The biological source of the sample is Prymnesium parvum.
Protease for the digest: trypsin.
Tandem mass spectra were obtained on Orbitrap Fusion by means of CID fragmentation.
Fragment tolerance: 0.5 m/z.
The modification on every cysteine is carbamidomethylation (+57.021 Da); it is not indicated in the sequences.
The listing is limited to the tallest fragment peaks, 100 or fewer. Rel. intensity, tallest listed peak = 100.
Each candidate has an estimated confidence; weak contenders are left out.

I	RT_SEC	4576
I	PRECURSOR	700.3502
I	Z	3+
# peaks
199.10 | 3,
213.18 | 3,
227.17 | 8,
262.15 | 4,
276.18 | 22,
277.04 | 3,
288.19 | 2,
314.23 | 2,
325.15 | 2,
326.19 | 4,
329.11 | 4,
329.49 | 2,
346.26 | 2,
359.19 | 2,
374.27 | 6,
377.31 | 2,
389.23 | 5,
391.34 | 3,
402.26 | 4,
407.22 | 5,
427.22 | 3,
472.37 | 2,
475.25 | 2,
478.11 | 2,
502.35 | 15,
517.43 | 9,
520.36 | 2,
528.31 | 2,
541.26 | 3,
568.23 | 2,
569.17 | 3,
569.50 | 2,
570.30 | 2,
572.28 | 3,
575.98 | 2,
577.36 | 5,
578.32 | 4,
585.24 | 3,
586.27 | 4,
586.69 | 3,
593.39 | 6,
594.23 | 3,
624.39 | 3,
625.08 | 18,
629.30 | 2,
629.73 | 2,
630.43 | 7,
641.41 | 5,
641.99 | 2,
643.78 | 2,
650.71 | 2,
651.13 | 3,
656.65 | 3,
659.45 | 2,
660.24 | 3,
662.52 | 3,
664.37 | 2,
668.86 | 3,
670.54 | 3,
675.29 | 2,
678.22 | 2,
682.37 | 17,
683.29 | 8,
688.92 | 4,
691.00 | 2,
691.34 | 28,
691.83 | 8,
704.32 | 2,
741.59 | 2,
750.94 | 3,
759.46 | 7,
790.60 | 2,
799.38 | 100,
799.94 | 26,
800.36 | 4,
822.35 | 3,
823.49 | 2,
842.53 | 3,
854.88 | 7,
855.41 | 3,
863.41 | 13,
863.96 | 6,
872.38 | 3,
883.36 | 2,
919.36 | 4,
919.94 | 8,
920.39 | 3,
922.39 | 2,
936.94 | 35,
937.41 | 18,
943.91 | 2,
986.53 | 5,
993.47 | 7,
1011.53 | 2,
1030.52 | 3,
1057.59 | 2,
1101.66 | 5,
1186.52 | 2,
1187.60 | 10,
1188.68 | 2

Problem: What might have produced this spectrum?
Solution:
  LLFQPAEEGPGGAKPMVDDK (prob. 0.99)

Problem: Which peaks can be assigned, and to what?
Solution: 227.17 = b2; 262.15 = y2; 346.26 = a3; 359.19 = y3-H2O; 374.27 = b3; 502.35 = b4; 625.08 = y18+++; 670.54 = b6; 704.32 = y6; 750.94 = y15++; 799.38 = b7 or y16++; 863.41 = y17++; 936.94 = y18++